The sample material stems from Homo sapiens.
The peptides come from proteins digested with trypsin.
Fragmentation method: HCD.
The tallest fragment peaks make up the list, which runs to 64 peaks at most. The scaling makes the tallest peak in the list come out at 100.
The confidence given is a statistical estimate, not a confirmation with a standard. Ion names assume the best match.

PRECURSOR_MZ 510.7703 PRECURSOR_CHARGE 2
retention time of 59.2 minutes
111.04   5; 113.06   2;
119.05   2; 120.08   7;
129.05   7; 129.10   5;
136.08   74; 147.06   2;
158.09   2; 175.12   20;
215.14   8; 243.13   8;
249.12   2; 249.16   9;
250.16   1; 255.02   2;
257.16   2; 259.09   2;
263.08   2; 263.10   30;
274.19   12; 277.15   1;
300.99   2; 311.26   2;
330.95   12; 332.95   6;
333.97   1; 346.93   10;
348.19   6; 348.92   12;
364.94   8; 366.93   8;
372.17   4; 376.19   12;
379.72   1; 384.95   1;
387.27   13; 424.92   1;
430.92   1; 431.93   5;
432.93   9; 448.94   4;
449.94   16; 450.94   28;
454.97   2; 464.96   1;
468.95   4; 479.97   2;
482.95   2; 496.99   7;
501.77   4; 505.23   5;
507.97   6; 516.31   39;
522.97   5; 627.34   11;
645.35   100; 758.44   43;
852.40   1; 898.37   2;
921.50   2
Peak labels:
ion	m/z
y1	175.12
y2	274.19
y3	387.27
y4	516.31
y5	645.35
y6	758.44
y6^2+	379.72
y7	921.50
b2	263.10
b3	376.19
b4	505.23
y1-NH3	158.09
y2-NH3	257.16
y5-H2O	627.34
a3	348.19
prec-H2O^2+	501.77
int. LE-CO	215.14
int. LE	243.13
int. YL-CO	249.16
int. EE	259.09
int. YL	277.15
int. LEE	372.17
Y immonium	136.08
Peptide call: (ac)-GYLEELVR
Match confidence: 99%
Mass error: -2.7 ppm; Intensity explained: 68%; Protein's organism: Homo sapiens